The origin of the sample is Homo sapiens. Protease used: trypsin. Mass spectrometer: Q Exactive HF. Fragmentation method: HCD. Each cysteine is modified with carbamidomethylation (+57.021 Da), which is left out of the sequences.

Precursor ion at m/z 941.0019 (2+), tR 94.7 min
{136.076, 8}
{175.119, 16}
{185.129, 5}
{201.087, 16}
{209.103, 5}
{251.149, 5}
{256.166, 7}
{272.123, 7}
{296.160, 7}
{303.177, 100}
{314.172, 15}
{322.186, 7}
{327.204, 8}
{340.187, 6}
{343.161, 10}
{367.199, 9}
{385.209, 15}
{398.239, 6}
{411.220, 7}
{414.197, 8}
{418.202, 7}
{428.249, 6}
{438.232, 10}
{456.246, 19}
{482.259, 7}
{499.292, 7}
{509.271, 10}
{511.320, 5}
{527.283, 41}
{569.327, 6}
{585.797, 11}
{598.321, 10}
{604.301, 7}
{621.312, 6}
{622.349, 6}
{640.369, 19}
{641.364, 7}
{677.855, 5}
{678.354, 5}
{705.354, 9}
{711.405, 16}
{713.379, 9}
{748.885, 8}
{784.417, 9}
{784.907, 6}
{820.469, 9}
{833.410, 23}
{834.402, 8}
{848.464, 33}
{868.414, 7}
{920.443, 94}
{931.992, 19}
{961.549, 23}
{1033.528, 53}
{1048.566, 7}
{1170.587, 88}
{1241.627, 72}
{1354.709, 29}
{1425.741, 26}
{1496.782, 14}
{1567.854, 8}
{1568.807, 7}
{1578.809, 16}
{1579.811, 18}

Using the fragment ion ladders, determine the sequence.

Converting the precursor at m/z 941.0019 (2+) to neutral mass gives 1879.989 Da.

y ions in order from the C-terminus, measured from water plus a proton (19.018):
y1 175.119: +156.101 = R
y2 303.177: +128.058 = Q
y3 418.202: +115.025 = D
y? 604.301: +186.099 = maybe W, or S + V; order not shown
y? 705.354: +101.053 = T
y? 833.410: +128.056 = maybe Q, or A + G; order not shown
y? 920.443: +87.033 = S
y? 1033.528: +113.085 = L/I
y? 1170.587: +137.059 = H
y? 1241.627: +71.040 = A
y? 1354.709: +113.082 = L/I
y? 1425.741: +71.032 = A
y? 1496.782: +71.041 = A
How far from the last y ion to MH+? 384.21 = residues left unassigned

Reading the b ions from the N-terminus, with a proton (1.007) as the start:
b2 201.087: +200.080 = maybe A + E; order not shown
b3 314.172: +113.085 = L/I
b4 385.209: +71.037 = A
b5 456.246: +71.037 = A
b6 527.283: +71.037 = A
b7 640.369: +113.086 = L/I
b8 711.405: +71.036 = A
b9 848.464: +137.059 = H
b10 961.549: +113.085 = L/I
b? 1578.809: +617.260 = residues left unassigned
Step from the final b ion to the whole peptide (MH+ - H2O): 284.18 = maybe K + R, or Q + R; order not shown

Result: [gap 200.080]LAAALAHLS[gap 128.056]T[gap 186.099]DQR, incomplete where a mass is shown. Read L as L or I.

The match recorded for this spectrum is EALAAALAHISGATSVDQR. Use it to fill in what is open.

200.080 = EA (calculated 200.080)
128.056 = GA (calculated 128.059)
186.099 = SV (calculated 186.100)
Calculated mass 1879.975 Da; observed 1879.989 Da.

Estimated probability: 99%
Interpreted peaks:
175.119  y1
303.177  y2
418.202  y3
604.301  y5
705.354  y6
833.410  y8
920.443  y9
1033.528  y10
1170.587  y11
585.797  y11 2+
1241.627  y12
621.312  y12 2+
1354.709  y13
677.855  y13 2+
1425.741  y14
713.379  y14 2+
1496.782  y15
784.417  y16 2+
201.087  b2
314.172  b3
385.209  b4
456.246  b5
527.283  b6
640.369  b7
711.405  b8
848.464  b9
961.549  b10
1578.809  b17
296.160  b3-H2O
367.199  b4-H2O
438.232  b5-H2O
509.271  b6-H2O
428.249  a5
820.469  a9
931.992  prec-H2O 2+
185.129  int AL
209.103  int AH
251.149  int HI
256.166  int ALA
322.186  int LAH
327.204  int ALAA
343.161  int VDQ
678.354  y13 2+ isotope
1579.811  b17 isotope